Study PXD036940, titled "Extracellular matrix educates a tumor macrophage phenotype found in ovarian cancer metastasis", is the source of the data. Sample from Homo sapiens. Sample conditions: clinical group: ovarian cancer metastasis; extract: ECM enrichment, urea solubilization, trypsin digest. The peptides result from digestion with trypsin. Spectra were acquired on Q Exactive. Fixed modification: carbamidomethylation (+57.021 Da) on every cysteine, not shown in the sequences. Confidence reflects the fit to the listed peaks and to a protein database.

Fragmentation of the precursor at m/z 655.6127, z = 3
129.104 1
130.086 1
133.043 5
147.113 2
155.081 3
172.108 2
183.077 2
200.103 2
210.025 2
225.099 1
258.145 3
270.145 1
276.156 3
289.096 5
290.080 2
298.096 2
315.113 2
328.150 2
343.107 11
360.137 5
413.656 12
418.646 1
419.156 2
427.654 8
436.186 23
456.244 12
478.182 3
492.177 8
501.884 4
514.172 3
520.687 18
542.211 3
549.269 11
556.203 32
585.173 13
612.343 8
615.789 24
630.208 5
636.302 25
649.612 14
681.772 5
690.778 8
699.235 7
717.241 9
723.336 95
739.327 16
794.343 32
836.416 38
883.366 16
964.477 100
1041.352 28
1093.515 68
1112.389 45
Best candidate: QACQCSHEGALSSLCEK
Confidence: 99%
Modifications: only the fixed ones
Mass error: -1.2 ppm
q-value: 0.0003
Taxon: Homo sapiens
Specificity: one end was not made by the enzyme
Residues the ladder does not order: Q1-A2, C5-S6, G9-A10
Labelled peaks:
129.104 1 y1-H2O+
130.086 1 y1-NH3+
133.043 5 immonium C(cam)
147.113 2 y1+
155.081 3 none
172.108 2 a2+
183.077 2 b2-NH3+
200.103 2 b2+
210.025 2 none
225.099 1 int. SH
258.145 3 y2-H2O+
270.145 1 none
276.156 3 y2+
289.096 5 int. CQ
290.080 2 int. CE
298.096 2 none
315.113 2 none
328.150 2 none
343.107 11 b3-NH3+
360.137 5 b3+
413.656 12 none
418.646 1 none
419.156 2 y3-NH3+
427.654 8 b7-H2O++
436.186 23 y3+
456.244 12 none
478.182 3 none
492.177 8 b8-H2O++
501.884 4 none
514.172 3 int. CSHE
520.687 18 b9-H2O++
542.211 3 none
549.269 11 y4+
556.203 32 b10-H2O++
585.173 13 none
612.343 8 none
615.789 24 y11++
630.208 5 b5-H2O+
636.302 25 y5+
649.612 14 prec-H2O+++
681.772 5 none
690.778 8 none
699.235 7 none
717.241 9 b6-H2O+
723.336 95 y6+
739.327 16 y13++
794.343 32 y14-H2O++
836.416 38 y7+
883.366 16 y15++
964.477 100 y9+
1041.352 28 b9-NH3+
1093.515 68 y10+
1112.389 45 b10-NH3+